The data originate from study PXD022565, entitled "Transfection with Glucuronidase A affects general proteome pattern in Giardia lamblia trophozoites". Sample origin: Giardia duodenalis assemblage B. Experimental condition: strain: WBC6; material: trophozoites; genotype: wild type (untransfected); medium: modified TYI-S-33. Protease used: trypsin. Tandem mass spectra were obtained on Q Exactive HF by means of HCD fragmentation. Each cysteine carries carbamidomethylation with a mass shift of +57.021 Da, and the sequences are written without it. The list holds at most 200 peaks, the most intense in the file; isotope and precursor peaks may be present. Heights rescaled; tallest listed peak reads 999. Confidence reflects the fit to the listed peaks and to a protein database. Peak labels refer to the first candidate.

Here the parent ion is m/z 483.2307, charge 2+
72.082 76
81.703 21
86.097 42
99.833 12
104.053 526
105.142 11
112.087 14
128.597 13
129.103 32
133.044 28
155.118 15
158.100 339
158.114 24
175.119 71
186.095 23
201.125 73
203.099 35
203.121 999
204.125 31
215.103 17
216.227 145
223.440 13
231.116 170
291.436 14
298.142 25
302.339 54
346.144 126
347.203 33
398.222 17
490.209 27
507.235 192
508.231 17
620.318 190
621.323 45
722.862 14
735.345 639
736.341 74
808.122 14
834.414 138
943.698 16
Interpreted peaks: 175.119 y1 +R; 347.203 y3 +TA; 507.235 y4 +C; 620.318 y5 +I; 735.345 y6 +D; 834.414 y7 +V; 231.116 b2 +MV; 346.144 b3 +D; 490.209 y4-17; 203.121 a2; 215.103 internal VD; 72.082 Imm-V; 86.097 Imm-L/I; 104.053 Imm-M; 112.087 Imm-R-17; 133.044 Imm-C(cam); 204.125 a2 isotope; 621.323 y5 isotope; 736.341 y6 isotope
Proposed peptide: MVDICTAR
Assignment confidence: 99%
Mods: only the fixed ones; Elemental formula: C38H68N12O13S2; Mass error: -0.2 ppm; Explained intensity: 79%; Backbone bonds with an ion: 6 of 7; Protein match: ornithine carbamoyltransferase (QR46_4600, A0A132NMX2)